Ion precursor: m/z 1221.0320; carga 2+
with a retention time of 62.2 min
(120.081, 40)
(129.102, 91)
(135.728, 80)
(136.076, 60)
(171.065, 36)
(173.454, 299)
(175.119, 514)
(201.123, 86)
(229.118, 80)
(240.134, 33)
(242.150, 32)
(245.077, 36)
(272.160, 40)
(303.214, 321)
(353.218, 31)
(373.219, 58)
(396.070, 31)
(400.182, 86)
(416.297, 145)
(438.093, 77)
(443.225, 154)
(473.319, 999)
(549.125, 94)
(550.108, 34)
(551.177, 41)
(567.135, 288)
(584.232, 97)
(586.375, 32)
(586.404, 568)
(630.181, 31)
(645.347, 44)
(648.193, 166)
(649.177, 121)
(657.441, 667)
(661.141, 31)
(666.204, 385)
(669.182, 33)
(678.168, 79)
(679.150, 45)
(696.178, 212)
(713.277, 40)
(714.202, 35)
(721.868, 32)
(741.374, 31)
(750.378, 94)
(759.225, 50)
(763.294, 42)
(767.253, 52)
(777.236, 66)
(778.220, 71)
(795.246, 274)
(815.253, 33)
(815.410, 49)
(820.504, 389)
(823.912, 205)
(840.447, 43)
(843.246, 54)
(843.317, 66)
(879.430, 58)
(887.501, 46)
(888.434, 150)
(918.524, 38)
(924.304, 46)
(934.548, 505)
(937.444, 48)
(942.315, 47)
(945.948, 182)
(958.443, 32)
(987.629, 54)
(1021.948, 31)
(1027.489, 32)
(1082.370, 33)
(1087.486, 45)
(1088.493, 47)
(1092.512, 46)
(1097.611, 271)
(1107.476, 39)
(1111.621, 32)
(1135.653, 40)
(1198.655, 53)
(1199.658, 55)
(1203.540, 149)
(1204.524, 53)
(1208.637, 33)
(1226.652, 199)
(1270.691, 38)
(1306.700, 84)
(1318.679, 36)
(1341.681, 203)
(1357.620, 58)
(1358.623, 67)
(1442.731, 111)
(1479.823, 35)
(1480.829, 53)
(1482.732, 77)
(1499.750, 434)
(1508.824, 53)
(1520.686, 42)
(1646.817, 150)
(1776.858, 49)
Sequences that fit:
1. VEGNC[+47.9847]DEFGTDEYNYALGLKR	probable
Modified residues: trioxidation on C5
Monoisotopic mass: 2440.0489 Da
Explained intensity: 69%
Bonds covered: 18 of 20
Protein: Peptidoglycan-associated lipoprotein (pal, A0AA86ALS5)
Protein's organism: Sulfurospirillum multivorans
Stretches of unproven order: V1-E2, G3-N4
Ion assignments: imm(F) at 120.08, imm(Y) at 136.08, y1 at 175.12, a2 at 201.12, b2 at 229.12, int(ALG) at 242.15, int(DE) at 245.08, y2 at 303.21, int(C[+47.9847]DE) at 396.07, b4 at 400.18, y3 at 416.30, int(GNC[+47.9847]D) at 438.09, y4 at 473.32, b5 at 551.18, y5 at 586.40, b6-H2O at 648.19, b6-NH3 at 649.18, y6 at 657.44, b6 at 666.20, y12²⁺ at 721.87, y13-H2O²⁺ at 741.37, y13²⁺ at 750.38, a7 at 767.25, b7-H2O at 777.24, b7-NH3 at 778.22, b7 at 795.25, y7 at 820.50, y14²⁺ at 823.91, y15-H2O²⁺ at 879.43, y15²⁺ at 888.43, b8-H2O at 924.30, y8 at 934.55, b8 at 942.32, y16²⁺ at 945.95, b10-H2O at 1082.37, y9 at 1097.61, y10-H2O at 1208.64, y10 at 1226.65, y11 at 1341.68, y12 at 1442.73, y13-NH3 at 1482.73, y13 at 1499.75, y14 at 1646.82

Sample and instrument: The study's record names Sulfurospirillum multivorans and Sulfurospirillum cavolei NBRC 109482. Digest: trypsin. Fragment spectra were generated by HCD and measured on Orbitrap Fusion.